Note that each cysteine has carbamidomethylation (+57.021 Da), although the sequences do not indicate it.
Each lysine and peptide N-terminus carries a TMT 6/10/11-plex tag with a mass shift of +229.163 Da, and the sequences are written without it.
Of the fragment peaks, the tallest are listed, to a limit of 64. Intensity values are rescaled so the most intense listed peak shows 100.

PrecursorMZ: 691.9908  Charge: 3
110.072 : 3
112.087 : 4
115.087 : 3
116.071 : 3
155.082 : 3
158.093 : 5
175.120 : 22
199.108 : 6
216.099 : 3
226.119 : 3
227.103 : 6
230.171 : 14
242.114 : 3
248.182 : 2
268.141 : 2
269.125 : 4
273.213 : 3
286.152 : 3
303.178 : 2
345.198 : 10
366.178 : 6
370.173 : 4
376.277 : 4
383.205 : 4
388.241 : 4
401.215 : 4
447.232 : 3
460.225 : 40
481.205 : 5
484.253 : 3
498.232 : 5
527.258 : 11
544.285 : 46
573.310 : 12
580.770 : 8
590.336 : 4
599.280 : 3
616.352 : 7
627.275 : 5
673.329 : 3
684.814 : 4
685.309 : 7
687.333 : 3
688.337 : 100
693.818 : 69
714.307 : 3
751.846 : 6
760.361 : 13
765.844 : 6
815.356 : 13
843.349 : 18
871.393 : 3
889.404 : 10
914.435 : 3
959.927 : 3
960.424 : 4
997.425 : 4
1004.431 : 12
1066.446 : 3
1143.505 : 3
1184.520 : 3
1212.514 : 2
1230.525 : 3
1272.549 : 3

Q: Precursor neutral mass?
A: 2072.951 Da, from (m/z − 1.00728) × 3.

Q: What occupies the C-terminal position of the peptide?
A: Residue: arginine (R).

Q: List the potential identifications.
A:
1) DDLDPERN[Deamidated]ESEPGSQR, very high

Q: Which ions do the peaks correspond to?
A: [(112.087, "imm(R-NH3)"), (155.082, "int PG"), (158.093, "y1-NH3"), (175.120, "y1"), (199.108, "int PE-CO"), (216.099, "int SQ"), (227.103, "int PE"), (230.171, "tag ion"), (242.114, "int PGS"), (286.152, "y2-NH3"), (303.178, "y2"), (345.198, "b1"), (370.173, "int PGSQ"), (383.205, "int PER"), (447.232, "y4"), (460.225, "b2"), (498.232, "int DPER"), (527.258, "y5-NH3"), (544.285, "y5"), (573.310, "b3"), (580.770, "y10^2"), (627.275, "int PERN[Deamidated]E"), (673.329, "y6"), (684.814, "y12-H2O^2"), (685.309, "y12-NH3^2"), (688.337, "b4"), (693.818, "y12^2"), (714.307, "int PERN[Deamidated]ES"), (760.361, "y7"), (765.844, "b11^2"), (871.393, "y8-H2O"), (889.404, "y8"), (914.435, "b6"), (1004.431, "y9"), (1143.505, "y10-NH3"), (1272.549, "y11-NH3")]

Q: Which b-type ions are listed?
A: b1, b2, b3, b4, b6 and b11.

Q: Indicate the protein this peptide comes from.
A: Voltage-dependent calcium channel subunit alpha-2/delta-1 (Cacna2d1, O08532), residues 129 to 144.

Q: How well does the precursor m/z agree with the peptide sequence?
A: By calculation the m/z is 691.9889, which means an error of +2.7 ppm.